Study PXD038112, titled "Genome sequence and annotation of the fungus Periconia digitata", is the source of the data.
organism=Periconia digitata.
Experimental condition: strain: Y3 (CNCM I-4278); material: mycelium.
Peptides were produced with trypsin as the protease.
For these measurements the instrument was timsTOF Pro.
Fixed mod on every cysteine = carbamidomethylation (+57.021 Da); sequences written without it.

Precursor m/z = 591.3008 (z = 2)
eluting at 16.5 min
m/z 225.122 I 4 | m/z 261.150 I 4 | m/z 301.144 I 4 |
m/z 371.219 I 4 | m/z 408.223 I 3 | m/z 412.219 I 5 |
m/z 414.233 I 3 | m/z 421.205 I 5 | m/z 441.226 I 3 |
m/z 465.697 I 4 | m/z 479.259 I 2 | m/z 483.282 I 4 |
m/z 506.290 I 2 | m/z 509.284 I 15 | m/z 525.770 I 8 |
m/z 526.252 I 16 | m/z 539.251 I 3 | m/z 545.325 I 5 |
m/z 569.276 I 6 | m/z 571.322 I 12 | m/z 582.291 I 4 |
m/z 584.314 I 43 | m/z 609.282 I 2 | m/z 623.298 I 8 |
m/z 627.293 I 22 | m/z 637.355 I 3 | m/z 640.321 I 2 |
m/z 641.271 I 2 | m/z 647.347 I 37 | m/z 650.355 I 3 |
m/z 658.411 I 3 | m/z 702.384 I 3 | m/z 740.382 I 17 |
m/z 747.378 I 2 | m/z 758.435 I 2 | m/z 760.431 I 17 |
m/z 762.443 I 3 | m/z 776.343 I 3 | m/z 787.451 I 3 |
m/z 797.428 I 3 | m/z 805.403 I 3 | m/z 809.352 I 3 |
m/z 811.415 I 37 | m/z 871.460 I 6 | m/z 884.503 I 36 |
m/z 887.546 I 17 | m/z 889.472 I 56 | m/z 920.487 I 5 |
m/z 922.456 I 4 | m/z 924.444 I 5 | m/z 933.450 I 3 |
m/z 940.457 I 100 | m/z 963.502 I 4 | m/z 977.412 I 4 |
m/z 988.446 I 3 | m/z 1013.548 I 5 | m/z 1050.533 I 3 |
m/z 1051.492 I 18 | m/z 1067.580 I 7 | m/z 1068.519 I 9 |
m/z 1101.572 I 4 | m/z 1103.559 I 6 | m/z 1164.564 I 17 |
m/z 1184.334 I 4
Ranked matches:
* IQEAIDTYTK: 0.99
Calculated mass: 1180.5976 Da
Error: -8.9 ppm
Share of listed intensity explained: 36%
Bonds covered: 5 of 9
Protein match: J domain-containing protein (PDIGIT_LOCUS6225, A0A9W4UBD0)
Protein positions: 427-436
Species: Periconia digitata
Measured neutral mass: 1180.587 Da
Stretches of unproven order: D6-K10
Assignments: 940.457 is y8 | 811.415 is y7 | 627.293 is y5 | 1051.492 is y9-NH3 | 740.382 is y6 | 526.252 is y9-NH3++ | 1068.519 is y9 | 225.122 is b2-NH3 | 582.291 is parent-H2O++ | 922.456 is y8-H2O | 609.282 is y5-H2O
Further peaks fit a co-eluting peptide: YKELPAAFGGK, charge 2, m/z 590.82; its peaks: 408.223 is y4 | 421.205 is b3 | 479.259 is y5 | 647.347 is y7 | 760.431 is y8 | 889.472 is y9 | 920.487 is b8